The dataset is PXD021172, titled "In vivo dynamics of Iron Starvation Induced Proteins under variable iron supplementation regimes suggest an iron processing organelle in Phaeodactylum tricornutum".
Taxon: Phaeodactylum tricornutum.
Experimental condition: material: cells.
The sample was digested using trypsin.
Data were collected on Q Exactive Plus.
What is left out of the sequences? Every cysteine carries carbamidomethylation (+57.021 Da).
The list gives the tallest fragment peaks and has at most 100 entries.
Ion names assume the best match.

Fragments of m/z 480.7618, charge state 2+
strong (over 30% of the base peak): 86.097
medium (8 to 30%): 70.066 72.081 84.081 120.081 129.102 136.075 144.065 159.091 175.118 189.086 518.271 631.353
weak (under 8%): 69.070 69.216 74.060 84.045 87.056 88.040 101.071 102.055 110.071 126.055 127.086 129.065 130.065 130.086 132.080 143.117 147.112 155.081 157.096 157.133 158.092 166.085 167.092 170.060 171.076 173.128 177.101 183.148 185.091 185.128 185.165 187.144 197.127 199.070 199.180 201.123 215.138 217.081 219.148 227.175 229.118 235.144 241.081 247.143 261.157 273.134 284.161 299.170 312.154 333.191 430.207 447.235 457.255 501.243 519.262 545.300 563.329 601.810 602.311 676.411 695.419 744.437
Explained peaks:
ion	m/z
y1	147.11
y2	333.19
y3	447.24
y4	518.27
y5	631.35
y6	744.44
b2	217.08
y1-H2O	129.10
y1-NH3	130.09
y3-NH3	430.21
y4-NH3	501.24
b2-H2O	199.07
b3-H2O	312.15
a1	88.04
a2	189.09
int LA-CO	157.13
int LA	185.13
int TI-CO	187.14
int TI-H2O	197.13
int IL-CO	199.18
int TI	215.14
int IL	227.18
int LAN	299.17
T immonium	74.06
K-NH3 immonium	84.08
L/I immonium	86.10
N immonium	87.06
W immonium	159.09
Putative peptide: DTILANWK
Assignment confidence: almost certain, 99%
Mods: none | Precursor mass error: +1.5 ppm | Matched intensity: 55% | Source protein: Uncharacterized protein (PHATRDRAFT_31436, B7FRB9) | Residues: 188-195 | Organism: Phaeodactylum tricornutum | Stretches of unproven order: D1-T2